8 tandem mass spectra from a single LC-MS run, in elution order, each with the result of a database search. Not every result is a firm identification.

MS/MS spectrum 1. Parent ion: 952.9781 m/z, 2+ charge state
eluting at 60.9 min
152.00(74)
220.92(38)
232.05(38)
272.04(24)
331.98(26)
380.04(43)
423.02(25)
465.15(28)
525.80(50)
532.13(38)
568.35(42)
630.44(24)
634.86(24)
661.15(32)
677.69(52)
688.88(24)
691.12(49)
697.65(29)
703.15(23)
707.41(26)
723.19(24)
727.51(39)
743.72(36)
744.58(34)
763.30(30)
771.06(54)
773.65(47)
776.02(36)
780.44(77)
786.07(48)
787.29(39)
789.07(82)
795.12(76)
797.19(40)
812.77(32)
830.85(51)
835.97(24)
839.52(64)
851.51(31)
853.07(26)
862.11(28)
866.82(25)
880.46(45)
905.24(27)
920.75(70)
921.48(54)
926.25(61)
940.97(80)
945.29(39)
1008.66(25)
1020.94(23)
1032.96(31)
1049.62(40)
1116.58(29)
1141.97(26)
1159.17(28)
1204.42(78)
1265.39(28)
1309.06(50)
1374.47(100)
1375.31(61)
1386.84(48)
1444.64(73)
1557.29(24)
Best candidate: LM[Oxidation]AEAGLSAGQVAGTGKDGR
Assignment confidence: high, 90%
Other possibilities: -
Precursor mass error: -0.3 ppm; Cleavages seen: 4 of 19; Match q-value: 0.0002
Peak labels: y2 +GR (232.05), y12 (1116.58), y16 (1444.64), y16^2+ (723.19), b3 +LM[Oxidation]A (331.98), y5 or b5 (532.13)

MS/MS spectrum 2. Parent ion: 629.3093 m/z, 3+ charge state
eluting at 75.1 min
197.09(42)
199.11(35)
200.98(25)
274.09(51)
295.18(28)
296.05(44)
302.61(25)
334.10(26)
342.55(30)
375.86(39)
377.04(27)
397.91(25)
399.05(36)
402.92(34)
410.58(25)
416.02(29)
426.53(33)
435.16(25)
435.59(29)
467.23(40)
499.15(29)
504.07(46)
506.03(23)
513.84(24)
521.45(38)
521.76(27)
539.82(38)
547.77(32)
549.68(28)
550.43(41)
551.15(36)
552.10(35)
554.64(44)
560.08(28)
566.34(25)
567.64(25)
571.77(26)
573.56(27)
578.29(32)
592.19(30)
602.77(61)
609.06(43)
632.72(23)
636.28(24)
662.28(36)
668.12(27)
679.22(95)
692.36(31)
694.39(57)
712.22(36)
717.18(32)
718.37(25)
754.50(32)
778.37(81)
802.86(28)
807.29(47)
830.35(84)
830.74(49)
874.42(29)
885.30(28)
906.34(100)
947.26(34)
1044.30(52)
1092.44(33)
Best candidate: M[Oxidation]VEKQYGQQVEFEVR
Assignment confidence: very high, 99%
Other possibilities: -
Precursor mass error: +1.1 ppm; Cleavages seen: 9 of 14; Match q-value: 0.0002
Peak labels: y2 +VR (274.09), y3 +E (402.92), y4 +F (550.43), y5 +E (679.22), y6 +V (778.37), y7 +Q (906.34), b3 +M[Oxidation]VE (375.86), b4 +K (504.07), b7^2+ +QYG (426.53), b9^2+ +QQ (554.64), b13^2+ (807.29)

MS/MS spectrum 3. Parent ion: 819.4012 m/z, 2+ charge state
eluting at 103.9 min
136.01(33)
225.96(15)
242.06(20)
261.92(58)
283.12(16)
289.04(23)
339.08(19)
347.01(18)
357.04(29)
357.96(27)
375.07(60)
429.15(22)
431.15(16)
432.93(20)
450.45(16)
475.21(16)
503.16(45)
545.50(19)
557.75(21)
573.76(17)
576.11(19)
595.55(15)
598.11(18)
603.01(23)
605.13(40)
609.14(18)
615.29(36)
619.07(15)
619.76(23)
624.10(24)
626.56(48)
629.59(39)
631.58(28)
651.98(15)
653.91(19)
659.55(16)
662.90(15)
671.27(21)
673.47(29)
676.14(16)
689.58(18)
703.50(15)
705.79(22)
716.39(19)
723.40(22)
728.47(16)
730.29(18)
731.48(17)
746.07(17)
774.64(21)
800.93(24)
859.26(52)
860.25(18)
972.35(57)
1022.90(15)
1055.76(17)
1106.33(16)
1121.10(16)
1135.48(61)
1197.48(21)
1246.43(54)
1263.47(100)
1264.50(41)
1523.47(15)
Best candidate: M[Oxidation]NIQYIEDLAAGQR
Assignment confidence: very high, 99%
Other possibilities: -
Precursor mass error: -0.0 ppm; Cleavages seen: 8 of 13; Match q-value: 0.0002
Peak labels: y4 (431.15), y6 +LA (615.29), y7 +D (730.29), y8 +E (859.26), y9 +I (972.35), y10 +Y (1135.48), y11 +Q (1263.47), b2 +M[Oxidation]N (261.92), b3 +I (375.07), b4 +Q (503.16), b3-H2O (357.04), a3 (347.01), a4 (475.21), immonium Y (136.01), y8 iso1 (860.25), y11 iso1 (1264.50)

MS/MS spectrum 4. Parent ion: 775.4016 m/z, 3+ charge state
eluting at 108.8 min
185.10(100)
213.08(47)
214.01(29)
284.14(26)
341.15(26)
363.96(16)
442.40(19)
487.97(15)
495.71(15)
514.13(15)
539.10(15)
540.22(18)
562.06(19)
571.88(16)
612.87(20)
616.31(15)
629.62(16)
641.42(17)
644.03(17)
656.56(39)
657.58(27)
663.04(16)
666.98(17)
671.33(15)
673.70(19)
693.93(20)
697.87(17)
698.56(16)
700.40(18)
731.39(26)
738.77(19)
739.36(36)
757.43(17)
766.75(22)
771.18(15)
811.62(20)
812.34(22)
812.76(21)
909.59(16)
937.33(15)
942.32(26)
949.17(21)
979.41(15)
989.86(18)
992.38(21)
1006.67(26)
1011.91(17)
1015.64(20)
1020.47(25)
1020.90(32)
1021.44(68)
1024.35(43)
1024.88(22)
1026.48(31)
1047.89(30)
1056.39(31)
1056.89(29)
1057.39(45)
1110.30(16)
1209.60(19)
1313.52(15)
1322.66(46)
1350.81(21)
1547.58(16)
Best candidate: VIAGTGSDM[Oxidation]YSSISGAIGALRGPK
Assignment confidence: high, 90%
Other possibilities: -
Precursor mass error: -0.5 ppm; Cleavages seen: 11 of 23; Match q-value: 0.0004
Peak labels: y6 (641.42), y7 +G (698.56), y8 +I (811.62), y11 +SGA (1026.48), y14 +SSI (1313.52), y15^2+ +Y (739.36), y16^2+ +M[Oxidation] (812.34), y19^2+ +GSD (942.32), y20^2+ +T (992.38), y21^2+ +G (1021.44), y22^2+ +A (1056.39), b2 +VI (213.08), b3 +A (284.14), b4 +G (341.15), b16^2+ (757.43), a2 (185.10)

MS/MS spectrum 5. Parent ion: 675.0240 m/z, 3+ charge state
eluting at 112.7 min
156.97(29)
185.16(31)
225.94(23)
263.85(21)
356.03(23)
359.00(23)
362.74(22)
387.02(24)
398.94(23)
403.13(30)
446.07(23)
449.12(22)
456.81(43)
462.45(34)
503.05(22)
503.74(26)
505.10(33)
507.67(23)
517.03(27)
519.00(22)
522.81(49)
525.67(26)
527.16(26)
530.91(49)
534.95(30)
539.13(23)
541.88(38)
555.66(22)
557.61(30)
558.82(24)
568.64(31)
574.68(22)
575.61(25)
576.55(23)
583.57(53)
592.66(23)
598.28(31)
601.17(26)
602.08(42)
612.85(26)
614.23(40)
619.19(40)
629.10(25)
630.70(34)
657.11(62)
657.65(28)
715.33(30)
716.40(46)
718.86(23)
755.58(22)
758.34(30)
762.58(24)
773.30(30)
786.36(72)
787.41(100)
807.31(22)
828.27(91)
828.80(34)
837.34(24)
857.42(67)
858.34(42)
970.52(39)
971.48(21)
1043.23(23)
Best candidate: AREVAGDEPGALAALDQALR
Assignment confidence: high, 90%
Other possibilities: -
Precursor mass error: +0.4 ppm; Cleavages seen: 5 of 19; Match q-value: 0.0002
Peak labels: y6 (715.33), y7 +A (786.36), y8 +A (857.42), y9 +L (970.52), y12^2+ +PGA (598.28), b8 (828.27), b12^2+ (583.57), b13^2+ +A (619.19), b12-H2O^2+ (574.68), b5 or b11^2+ (527.16), y8 iso1 (858.34), y9 iso1 (971.48)

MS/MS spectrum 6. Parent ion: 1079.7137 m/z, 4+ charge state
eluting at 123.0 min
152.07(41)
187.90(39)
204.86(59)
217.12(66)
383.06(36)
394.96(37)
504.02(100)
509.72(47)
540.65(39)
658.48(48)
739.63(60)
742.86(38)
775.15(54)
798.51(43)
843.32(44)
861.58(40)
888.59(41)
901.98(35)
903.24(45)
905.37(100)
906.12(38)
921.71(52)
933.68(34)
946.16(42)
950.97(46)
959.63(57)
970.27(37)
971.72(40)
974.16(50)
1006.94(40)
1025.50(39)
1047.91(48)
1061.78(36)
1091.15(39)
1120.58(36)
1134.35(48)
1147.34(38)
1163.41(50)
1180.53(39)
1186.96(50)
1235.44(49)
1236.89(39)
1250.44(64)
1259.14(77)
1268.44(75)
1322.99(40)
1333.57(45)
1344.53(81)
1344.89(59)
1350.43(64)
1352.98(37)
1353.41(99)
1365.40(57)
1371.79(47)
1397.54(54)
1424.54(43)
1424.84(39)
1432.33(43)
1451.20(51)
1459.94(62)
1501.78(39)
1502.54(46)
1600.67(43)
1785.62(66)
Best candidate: GM[Oxidation]GGGMDDDEHPGYSTEVPRESVDPTDAFSEQTM[Oxidation]ELLQR
Assignment confidence: low, 60%
Other possibilities: GMGGGM[Oxidation]DDDEHPGYSTEVPRESVDPTDAFSEQTM[Oxidation]ELLQR [very low, 25%]
The doubt is over which residue is modified.
Peak labels for the first candidate: y2^2+ +QR (152.07), y9 (1163.41), y10 +S (1250.44), y11 +F (1397.54), b2 +GM[Oxidation] (204.86), b24^2+ (1268.44), b27^2+ +PTD (1424.54), b28^2+ +A (1459.94)

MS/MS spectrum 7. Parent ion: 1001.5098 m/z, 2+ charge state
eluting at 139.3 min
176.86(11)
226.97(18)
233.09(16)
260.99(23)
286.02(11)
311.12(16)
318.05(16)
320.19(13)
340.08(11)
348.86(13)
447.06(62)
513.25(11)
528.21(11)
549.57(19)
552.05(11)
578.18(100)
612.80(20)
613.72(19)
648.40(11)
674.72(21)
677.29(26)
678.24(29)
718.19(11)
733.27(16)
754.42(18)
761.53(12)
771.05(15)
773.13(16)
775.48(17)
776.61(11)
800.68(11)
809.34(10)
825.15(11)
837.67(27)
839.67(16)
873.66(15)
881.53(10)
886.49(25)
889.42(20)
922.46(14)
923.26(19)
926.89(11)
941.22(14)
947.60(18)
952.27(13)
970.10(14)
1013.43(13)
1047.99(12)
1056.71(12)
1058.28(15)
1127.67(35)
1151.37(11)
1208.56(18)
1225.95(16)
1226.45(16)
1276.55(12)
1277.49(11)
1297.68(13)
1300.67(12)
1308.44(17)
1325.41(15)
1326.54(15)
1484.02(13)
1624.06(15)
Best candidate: LGVDGLGEQTQQVVPYGEL
Assignment confidence: high, 90%
Other possibilities: -
Precursor mass error: -0.2 ppm; Cleavages seen: 5 of 18; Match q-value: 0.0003
Peak labels: y2 +EL (260.99), y3 +G (318.05), y5 +PY (578.18), y6 +V (677.29), b12 (1226.45), b12-H2O (1208.56)

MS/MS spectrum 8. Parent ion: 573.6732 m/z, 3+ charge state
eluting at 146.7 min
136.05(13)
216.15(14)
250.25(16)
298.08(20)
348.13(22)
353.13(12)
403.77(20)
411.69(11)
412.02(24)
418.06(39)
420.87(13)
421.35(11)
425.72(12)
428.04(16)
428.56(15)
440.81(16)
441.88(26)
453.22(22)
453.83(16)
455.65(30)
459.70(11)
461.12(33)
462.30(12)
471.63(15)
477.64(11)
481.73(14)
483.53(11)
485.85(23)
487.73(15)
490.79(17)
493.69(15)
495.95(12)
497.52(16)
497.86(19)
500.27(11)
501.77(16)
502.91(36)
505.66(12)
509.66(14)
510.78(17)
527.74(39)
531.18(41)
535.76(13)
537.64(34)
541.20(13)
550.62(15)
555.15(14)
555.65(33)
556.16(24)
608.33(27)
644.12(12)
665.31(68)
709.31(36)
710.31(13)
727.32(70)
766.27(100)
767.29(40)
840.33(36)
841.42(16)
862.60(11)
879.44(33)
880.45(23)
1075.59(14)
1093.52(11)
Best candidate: SKLTPVTILTGFLGSGK
Assignment confidence: very high, 99%
Other possibilities: -
Precursor mass error: -0.0 ppm; Cleavages seen: 9 of 16; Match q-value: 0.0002
Peak labels: y4 (348.13), y5 +L (461.12), y6 +F (608.33), y7 +G (665.31), y8 +T (766.27), y9 +L (879.44), y11 +TI (1093.52), b2 +SK (216.15), b7 (727.32), b8 +I (840.33), b8^2+ (420.87), b9^2+ +L (477.64), b10^2+ +T (527.74), b11^2+ +G (556.16), b7-H2O (709.31), y5 iso1 (462.30), b7-H2O iso1 (710.31), y8 iso1 (767.29), b8 iso1 (841.42), y9 iso1 (880.45)

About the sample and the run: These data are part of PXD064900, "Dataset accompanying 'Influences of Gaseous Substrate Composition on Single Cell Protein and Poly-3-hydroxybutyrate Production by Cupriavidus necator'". This sample is of Cupriavidus necator H16 origin. Experimental condition: strain: H16 (ATCC 17699); material: cell pellet; medium: defined minimal medium DSM 55 modified. Proteolytic enzyme: trypsin. For these measurements the instrument was Orbitrap Fusion Lumos. Fragments were measured at unit resolution, so match them within 0.5 m/z.